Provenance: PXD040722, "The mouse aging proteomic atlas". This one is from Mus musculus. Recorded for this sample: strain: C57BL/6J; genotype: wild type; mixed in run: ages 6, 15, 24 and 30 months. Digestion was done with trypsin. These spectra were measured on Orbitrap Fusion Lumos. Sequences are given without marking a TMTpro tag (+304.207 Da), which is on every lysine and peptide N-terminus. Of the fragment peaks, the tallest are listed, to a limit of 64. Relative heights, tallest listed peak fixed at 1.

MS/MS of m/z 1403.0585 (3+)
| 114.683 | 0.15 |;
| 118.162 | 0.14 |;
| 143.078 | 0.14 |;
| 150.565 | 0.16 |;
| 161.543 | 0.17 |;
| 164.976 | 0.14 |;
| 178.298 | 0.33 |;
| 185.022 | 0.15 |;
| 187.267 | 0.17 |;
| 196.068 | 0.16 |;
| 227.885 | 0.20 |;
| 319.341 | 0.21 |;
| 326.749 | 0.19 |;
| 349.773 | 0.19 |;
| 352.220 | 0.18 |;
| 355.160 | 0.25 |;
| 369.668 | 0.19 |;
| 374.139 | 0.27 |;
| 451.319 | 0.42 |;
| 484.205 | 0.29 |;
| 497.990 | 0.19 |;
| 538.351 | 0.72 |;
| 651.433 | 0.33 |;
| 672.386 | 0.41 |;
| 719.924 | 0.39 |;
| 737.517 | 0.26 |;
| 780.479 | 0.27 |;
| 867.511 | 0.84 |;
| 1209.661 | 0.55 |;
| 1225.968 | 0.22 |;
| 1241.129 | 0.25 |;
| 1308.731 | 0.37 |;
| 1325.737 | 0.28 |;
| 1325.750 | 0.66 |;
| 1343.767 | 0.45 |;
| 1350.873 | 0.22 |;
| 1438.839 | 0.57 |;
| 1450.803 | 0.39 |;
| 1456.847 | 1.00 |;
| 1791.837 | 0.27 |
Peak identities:
451.319 y1
538.351 y2
651.433 y3
780.479 y4
867.511 y5
1209.661 y8
1308.731 y9
1450.803 y11
737.517 b1
1343.767 b7
672.386 b7(2+)
1456.847 b8
1325.750 b7-H2O
1438.839 b8-H2O
719.924 b8-H2O(2+)
355.160 PEQ internal
374.139 EPM(ox) internal
484.205 PEQE internal
Candidate: KSTETTSIPEQEPM(ox)EIDSEAAVENVSELSK
Reliability: strong
Molecular formula: C160[13C]21H299N37[15N]6O67S
Matched intensity: 66%
Backbone bonds with an ion: 11 of 29
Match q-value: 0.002
Observed mass: 4206.154 Da